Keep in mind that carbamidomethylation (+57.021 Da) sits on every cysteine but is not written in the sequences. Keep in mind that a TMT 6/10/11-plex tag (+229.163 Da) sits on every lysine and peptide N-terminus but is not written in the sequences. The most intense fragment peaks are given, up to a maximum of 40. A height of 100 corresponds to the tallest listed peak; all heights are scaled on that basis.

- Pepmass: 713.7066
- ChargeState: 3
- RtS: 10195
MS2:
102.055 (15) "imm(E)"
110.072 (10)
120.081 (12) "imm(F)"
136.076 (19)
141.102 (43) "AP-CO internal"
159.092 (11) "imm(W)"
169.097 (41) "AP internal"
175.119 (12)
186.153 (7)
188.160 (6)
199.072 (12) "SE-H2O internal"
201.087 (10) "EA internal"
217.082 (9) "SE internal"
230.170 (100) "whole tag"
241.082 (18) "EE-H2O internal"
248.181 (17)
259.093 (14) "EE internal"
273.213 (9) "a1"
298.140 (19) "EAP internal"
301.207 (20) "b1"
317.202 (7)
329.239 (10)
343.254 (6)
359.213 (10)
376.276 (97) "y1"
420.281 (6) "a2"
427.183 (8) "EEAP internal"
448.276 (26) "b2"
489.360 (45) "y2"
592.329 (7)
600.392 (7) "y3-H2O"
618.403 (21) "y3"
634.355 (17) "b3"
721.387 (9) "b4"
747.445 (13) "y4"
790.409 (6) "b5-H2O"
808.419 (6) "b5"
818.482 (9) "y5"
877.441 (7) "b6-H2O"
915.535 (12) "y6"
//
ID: AFWSSSEEAPAEELK (0.99)
Elemental formula: C91[13C]8H149N19[15N]2O31
Theoretical neutral mass: 2138.0937 Da
Bonds covered: 11 of 14
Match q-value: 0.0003
Protein: Uncharacterized protein (EMIHUDRAFT_471402, R1FW54)
Position in protein: 127-141
Organism: Emiliania huxleyi
Measured neutral mass: 2138.098 Da

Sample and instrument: Organism(s): Emiliania huxleyi. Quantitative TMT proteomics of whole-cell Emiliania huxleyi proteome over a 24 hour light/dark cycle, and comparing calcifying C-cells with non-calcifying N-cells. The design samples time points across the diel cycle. Protein cleavage by trypsin. Precursors were fragmented using HCD; instrument: Q Exactive HF.